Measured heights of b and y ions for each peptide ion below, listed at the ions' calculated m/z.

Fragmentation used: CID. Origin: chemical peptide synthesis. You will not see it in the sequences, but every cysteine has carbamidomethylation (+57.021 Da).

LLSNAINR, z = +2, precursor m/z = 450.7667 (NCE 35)
175.119,50 (y1)
227.175,280 (b2)
289.162,90 (y2)
314.207,70 (b3)
337.683,70 (y6++)
394.225,130 (y7++)
402.246,250 (y3)
428.250,190 (b4)
473.283,170 (y4)
499.287,60 (b5)
587.326,130 (y5)
612.372,30 (b6)
674.358,999 (y6)
726.414,10 (b7)
787.442,40 (y7)

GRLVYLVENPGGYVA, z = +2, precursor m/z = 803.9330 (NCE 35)
352.187,10 (y3)
401.253,20 (b7++)
409.208,10 (y4)
426.282,50 (b4)
466.230,10 (y5)
563.282,340 (y6)
571.322,40 (b10++)
589.346,100 (b5)
599.833,40 (b11++)
628.343,70 (b12++)
677.325,160 (y7)
702.430,450 (b6)
709.875,669 (b13++)
759.409,999 (b14++)
775.422,150 (y14++)
905.436,80 (y9)
930.541,200 (b8)
1018.520,70 (y10)
1044.584,350 (b9)
1181.584,50 (y11)
1198.658,40 (b11)
1255.679,40 (b12)
1418.743,60 (b13)

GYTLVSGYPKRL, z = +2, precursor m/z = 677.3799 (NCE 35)
288.203,49 (y2)
322.140,146 (b3)
367.221,24 (y6++)
410.737,24 (y7++)
416.298,49 (y3)
435.224,195 (b4)
460.272,97 (y8++)
513.351,414 (y4)
516.814,195 (y9++)
534.292,97 (b5)
567.338,268 (y10++)
611.833,536 (b11++)
621.324,390 (b6)
648.869,73 (y11++)
733.436,366 (y6)
820.468,999 (y7)
841.409,49 (b8)
919.536,439 (y8)
1032.620,49 (y9)
1133.668,49 (y10)

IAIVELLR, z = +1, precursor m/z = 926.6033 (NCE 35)
288.203,30 (y2)
298.213,70 (b3)
397.281,70 (b4)
401.287,579 (y3)
526.324,669 (b5)
530.330,90 (y4)
629.398,80 (y5)
639.408,999 (b6)
742.482,150 (y6)
752.492,769 (b7)
813.519,280 (y7)

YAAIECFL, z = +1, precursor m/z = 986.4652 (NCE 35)
279.170,10 (y2)
306.145,30 (b3)
419.229,160 (b4)
439.201,110 (y3)
548.271,140 (b5)
568.244,130 (y4)
681.328,140 (y5)
708.302,250 (b6)
752.365,160 (y6)
855.371,999 (b7)

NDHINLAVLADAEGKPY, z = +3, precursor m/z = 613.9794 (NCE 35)
182.081,10 (y1)
279.134,210 (y2)
407.229,20 (y3)
439.230,20 (b8++)
464.250,70 (y4)
482.243,20 (y9++)
495.772,50 (b9++)
531.291,70 (b10++)
567.295,10 (y11++)
588.804,40 (b11++)
593.293,100 (y5)
594.263,20 (b5)
624.323,30 (b12++)
664.330,20 (y6)
688.844,120 (b13++)
707.347,10 (b6)
717.355,60 (b14++)
778.384,30 (b7)
779.357,40 (y7)
781.402,999 (b15++)
829.928,100 (b16++)
850.394,20 (y8)
877.453,50 (b8)
990.537,20 (b9)